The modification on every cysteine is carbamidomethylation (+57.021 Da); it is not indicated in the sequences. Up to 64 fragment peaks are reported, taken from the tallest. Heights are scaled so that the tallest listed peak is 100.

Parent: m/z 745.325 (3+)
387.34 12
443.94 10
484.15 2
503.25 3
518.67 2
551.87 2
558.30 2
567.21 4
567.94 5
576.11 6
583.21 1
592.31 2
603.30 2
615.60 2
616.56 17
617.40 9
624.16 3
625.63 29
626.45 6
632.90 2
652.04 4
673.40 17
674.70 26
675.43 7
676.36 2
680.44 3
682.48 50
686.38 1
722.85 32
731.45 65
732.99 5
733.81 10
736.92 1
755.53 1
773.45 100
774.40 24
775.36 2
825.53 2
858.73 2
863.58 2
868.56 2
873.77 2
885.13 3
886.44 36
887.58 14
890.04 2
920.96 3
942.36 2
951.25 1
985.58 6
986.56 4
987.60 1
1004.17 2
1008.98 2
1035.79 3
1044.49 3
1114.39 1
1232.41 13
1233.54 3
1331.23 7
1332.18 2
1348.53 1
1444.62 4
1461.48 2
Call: QTS[Phospho]RAS[Phospho]VDDEVLPTDEIAK
Estimated confidence: low, 45%
Competing matches: QT[Phospho]SRAS[Phospho]VDDEVLPTDEIAK, very low, 30%; QT[Phospho]S[Phospho]RASVDDEVLPTDEIAK, very low, 25%
Observed mass: 2232.953 Da
Explained peaks (first sequence):
387.34: y7^2 or b6-H2O^2
443.94: y8^2
503.25: b8^2
576.11: b10-H3PO4^2
615.60: y11^2
616.56: b10-H2O^2 or b10-NH3^2
624.16: b5
625.63: b10^2 or b11-H3PO4^2
674.70: b11^2
682.48: b12-H3PO4^2
722.85: y13^2
731.45: b12^2
773.45: y7
774.40: y7 M+1
886.44: y8
887.58: y8 M+1
985.58: y9
986.56: y9 M+1
1008.98: b17^2
1232.41: b10-NH3
1233.54: b10-NH3 M+1
1348.53: b11
1444.62: b12-NH3

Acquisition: The peptides come from proteins digested with trypsin. Instrument = LTQ Orbitrap. MS2 resolution: low (0.5 m/z tolerance).